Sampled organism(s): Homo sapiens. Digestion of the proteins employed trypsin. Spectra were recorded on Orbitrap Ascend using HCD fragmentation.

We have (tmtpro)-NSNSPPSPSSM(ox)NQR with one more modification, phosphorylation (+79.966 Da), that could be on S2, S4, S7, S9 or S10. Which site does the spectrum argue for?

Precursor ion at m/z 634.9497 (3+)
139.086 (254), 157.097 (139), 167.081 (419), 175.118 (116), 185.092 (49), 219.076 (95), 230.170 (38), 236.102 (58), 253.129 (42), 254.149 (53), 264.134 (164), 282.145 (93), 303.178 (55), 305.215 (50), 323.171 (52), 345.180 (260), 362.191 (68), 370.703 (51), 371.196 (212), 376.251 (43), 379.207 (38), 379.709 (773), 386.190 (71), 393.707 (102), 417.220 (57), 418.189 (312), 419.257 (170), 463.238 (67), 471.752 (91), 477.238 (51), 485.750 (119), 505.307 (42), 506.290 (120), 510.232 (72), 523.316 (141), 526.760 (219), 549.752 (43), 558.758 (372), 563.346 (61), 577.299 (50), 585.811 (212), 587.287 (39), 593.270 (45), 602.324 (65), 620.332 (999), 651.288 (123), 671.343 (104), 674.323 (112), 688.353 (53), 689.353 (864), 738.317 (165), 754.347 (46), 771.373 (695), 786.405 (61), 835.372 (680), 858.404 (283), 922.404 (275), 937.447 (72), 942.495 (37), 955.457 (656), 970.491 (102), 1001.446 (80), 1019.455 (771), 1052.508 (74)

(tmtpro)-NSNS(ph)PPSPSSM(ox)NQR, modified at S4. When tested against b2+ at 506.290 and b3+ at 620.332, the placement at S4 holds and the placement at S2 does not. Placement on S4 fits y10++ at 558.758, y8+ at 922.404 and y9+ at 1019.455; placement on S7 does not. The evidence from y10++ at 558.758, y7+ at 835.372 and y9+ at 1019.455 fits S4 and not S9.

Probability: 0.99
Explained peaks:
- 157.10: internal PS-CO
- 167.08: internal PS-H2O
- 175.12: y1+
- 185.09: internal PS
- 264.13: internal PPS-H2O
- 282.15: internal PPS
- 303.18: y2+
- 305.22: cleaved tag
- 386.19: y7-CH4SO++
- 417.22: y3+
- 418.19: y7++
- 419.26: b1+
- 506.29: b2+
- 510.23: y9++
- 526.76: y10-CH4SO++
- 549.75: y10-H2O++
- 558.76: y10++
- 587.29: y5-CH4SO+
- 593.27: y11-H3PO4++
- 602.32: b3-H2O+
- 620.33: b3+
- 651.29: y5+
- 674.32: y6-CH4SO+
- 689.35: b4-H3PO4+
- 738.32: y6+
- 771.37: y7-CH4SO+
- 786.41: b5-H3PO4+
- 835.37: y7+
- 858.40: y8-CH4SO+
- 922.40: y8+
- 955.46: y9-CH4SO+
- 970.49: b7-H3PO4+
- 1001.45: y9-H2O+
- 1019.46: y9+
- 1052.51: y10-CH4SO+